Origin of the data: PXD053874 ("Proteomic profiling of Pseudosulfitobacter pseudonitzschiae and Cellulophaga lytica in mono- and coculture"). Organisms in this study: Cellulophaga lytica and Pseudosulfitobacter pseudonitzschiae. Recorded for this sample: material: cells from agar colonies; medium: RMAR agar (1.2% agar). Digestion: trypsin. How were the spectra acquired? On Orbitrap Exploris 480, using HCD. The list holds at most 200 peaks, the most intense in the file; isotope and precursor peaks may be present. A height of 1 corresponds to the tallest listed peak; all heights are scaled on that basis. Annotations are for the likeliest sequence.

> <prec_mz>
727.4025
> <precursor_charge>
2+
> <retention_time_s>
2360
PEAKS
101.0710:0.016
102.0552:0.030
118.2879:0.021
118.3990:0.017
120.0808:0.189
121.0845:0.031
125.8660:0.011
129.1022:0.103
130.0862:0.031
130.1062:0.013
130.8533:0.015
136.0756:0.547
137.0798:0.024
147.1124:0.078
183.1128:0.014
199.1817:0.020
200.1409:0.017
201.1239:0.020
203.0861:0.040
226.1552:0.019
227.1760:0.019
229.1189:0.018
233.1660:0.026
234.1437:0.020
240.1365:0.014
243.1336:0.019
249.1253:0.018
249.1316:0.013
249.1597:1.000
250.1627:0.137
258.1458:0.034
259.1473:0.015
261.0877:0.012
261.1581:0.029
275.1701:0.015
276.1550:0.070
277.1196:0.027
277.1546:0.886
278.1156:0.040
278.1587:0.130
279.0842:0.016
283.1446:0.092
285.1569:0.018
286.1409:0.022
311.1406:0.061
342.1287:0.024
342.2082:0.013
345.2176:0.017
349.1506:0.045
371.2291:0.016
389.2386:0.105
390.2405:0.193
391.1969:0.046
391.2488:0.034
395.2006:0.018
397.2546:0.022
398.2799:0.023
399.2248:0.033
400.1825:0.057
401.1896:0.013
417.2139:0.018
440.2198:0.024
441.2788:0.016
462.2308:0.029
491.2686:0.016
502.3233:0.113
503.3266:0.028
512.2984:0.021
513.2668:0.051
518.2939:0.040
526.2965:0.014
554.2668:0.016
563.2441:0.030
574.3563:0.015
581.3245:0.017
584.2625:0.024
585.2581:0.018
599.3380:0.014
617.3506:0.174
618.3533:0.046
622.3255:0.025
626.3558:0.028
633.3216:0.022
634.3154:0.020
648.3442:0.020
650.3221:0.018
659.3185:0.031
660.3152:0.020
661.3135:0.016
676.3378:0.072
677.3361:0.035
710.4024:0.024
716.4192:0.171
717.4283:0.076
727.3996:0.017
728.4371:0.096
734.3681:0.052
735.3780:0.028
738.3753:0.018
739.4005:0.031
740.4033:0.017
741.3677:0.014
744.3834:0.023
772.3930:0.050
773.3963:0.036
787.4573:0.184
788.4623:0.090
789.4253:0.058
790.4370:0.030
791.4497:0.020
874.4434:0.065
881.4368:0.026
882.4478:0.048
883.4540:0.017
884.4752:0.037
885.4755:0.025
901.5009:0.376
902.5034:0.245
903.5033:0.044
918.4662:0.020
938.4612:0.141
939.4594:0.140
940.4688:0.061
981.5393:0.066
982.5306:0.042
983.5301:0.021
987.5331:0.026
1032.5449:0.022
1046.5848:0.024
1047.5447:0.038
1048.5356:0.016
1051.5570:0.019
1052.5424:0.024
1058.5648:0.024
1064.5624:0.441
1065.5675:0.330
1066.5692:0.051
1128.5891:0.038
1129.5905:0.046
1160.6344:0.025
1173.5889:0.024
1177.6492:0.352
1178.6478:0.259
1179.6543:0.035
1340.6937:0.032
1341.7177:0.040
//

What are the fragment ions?
ion	m/z
y1	147.1124
y2	276.1550
y3	389.2386
y4	502.3233
y5	617.3506
y6	716.4192
y7	787.4573
y8	901.5009
y9	1064.5624
y10	1177.6492
y11	1340.6937
b2	277.1546
b3	390.2405
b6	738.3753
y1-H2O	129.1022
y1-NH3	130.0862
y2-H2O	258.1458
y3-H2O	371.2291
y5-H2O	599.3380
y8-NH3	884.4752
b5-NH3	650.3221
b9-H2O	1047.5447
b10-H2O	1160.6344
a2	249.1597
prec++	727.3996
internal-II-CO	199.1817
internal-DI-CO	201.1239
internal-II	227.1760
internal-DI	229.1189
internal-IE	243.1336
internal-YN	278.1156
internal-NAV	285.1569
internal-AVD	286.1409
internal-YNA	349.1506
internal-LYN	391.1969
internal-AVDI	399.2248
internal-NAVD	400.1825
internal-YLY	440.2198
immonium E	102.0552
immonium Y	136.0756
y1-H2O iso1	130.1062
immonium Y iso1	137.0798
a2 iso1	250.1627
b2 iso1	278.1587
internal-NAVD iso1	401.1896
y4 iso1	503.3266
y5 iso1	618.3533
y6 iso1	717.4283
y7 iso1	788.4623
y8-NH3 iso1	885.4755
y8 iso1	902.5034
y8 iso2	903.5033
y9 iso1	1065.5675
y9 iso2	1066.5692
y10 iso1	1178.6478
y10 iso2	1179.6543

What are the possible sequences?
LYLYNAVDIIEK (confidence 99%)
Apparently also in the isolation window: GLKVPEDIEFIGFTDGNLSK/3 at m/z 727.05, with y2 234.1437, y5 518.2939, y6 633.3216, y7 734.3681, b7 739.4005, y8 881.4368, y9 938.4612, b10 1128.5891